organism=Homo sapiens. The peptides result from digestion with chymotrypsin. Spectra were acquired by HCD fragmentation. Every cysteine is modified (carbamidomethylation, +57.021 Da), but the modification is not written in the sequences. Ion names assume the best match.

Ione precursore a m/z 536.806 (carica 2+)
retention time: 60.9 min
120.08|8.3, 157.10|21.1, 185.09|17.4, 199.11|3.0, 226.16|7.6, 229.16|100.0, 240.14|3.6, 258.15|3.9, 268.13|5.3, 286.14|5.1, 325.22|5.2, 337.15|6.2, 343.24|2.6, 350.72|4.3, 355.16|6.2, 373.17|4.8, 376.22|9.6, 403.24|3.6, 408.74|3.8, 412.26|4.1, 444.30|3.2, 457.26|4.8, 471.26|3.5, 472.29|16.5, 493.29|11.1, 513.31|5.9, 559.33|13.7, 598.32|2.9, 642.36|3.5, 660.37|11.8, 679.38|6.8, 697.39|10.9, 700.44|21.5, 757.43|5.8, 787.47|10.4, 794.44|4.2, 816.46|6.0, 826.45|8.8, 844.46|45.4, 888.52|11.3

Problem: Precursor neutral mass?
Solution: Using (m/z − 1.00728) × 2, the mass is 1071.597 Da.

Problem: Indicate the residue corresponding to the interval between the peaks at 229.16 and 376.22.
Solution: Gap 147.06: phenylalanine (F), residue mass 147.07.

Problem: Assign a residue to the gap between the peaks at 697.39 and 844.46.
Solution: Here the gap is 147.07, a match for phenylalanine (F) with its residue mass of 147.07.

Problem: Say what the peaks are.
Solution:
229.16: y2+
376.22: y3+
700.44: y6+
350.72: y6++
787.47: y7+
888.52: y8+
493.29: y9++
185.09: b2+
286.14: b3+
373.17: b4+
598.32: b6+
697.39: b7+
844.46: b8+
471.26: b9++
268.13: b3-H2O+
355.16: b4-H2O+
679.38: b7-H2O+
826.45: b8-H2O+
157.10: a2+
258.15: a3+
816.46: a8+
199.11: internal PT
226.16: internal PK
325.22: internal PKV
412.26: internal SPKV
472.29: internal PKVF
120.08: imm(F)

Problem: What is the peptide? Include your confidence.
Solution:
1. SPTSPKVFPL (confident)

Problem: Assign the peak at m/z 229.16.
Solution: The peak at m/z 229.16 is the ion y2+, which here means the last 2 residues (PL), charge 1+.

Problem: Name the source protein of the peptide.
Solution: Immunoglobulin alpha-2 heavy chain (P0DOX2), residues 117 to 126 (shared; other genes: 2).